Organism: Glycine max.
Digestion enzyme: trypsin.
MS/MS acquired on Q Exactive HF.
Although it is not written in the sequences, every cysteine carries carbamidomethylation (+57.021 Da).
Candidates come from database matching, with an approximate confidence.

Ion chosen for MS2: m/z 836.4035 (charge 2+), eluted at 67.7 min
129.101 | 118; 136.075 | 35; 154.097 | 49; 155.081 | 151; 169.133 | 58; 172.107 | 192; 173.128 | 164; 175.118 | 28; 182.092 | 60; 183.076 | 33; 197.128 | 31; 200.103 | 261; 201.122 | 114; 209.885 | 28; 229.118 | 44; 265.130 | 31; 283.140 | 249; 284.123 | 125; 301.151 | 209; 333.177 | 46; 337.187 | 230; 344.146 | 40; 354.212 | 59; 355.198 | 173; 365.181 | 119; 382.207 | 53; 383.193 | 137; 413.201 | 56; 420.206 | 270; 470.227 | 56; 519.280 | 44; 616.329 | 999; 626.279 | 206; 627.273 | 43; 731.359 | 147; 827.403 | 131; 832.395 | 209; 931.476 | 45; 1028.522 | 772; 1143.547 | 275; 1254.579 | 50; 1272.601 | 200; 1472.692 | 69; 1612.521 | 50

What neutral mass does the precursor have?
Computed: 1670.792 Da. Method: (m/z − 1.00728) × 2.

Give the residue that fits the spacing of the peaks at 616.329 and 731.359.
The gap equals 115.030 and corresponds to aspartate (D), which has a residue mass of 115.027.

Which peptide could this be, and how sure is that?
QATVEDPVTDPVSGEK
Match probability: 99%

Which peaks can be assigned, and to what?
333.177 y3, 420.206 y4, 519.280 y5, 616.329 y6, 731.359 y7, 832.395 y8, 931.476 y9, 1028.522 y10, 1143.547 y11, 1272.601 y12, 1472.692 y14, 200.103 b2, 301.151 b3, 129.101 y1-18, 1254.579 y12-18, 182.092 b2-18, 183.076 b2-17, 283.140 b3-18, 284.123 b3-17, 382.207 b4-18, 383.193 b4-17, 626.279 b6-18, 627.273 b6-17, 172.107 a2, 827.403 precursor-18^2, 169.133 int(PV-28), 173.128 int(TV-28), 197.128 int(PV), 201.122 int(TV), 229.118 int(VE), 344.146 int(VED), 413.201 int(DPVT), 470.227 int(PVSGE)

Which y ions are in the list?
y3, y4, y5, y6, y7, y8, y9, y10, y11, y12 and y14.

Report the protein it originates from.
V-type proton ATPase subunit a (LOC100783125, I1LJ94), residues 221 to 236 (not unique: other genes encoding it, 1).

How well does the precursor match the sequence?
Calculation gives m/z 836.4072, hence an error of -4.5 ppm.

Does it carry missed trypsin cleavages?
None present.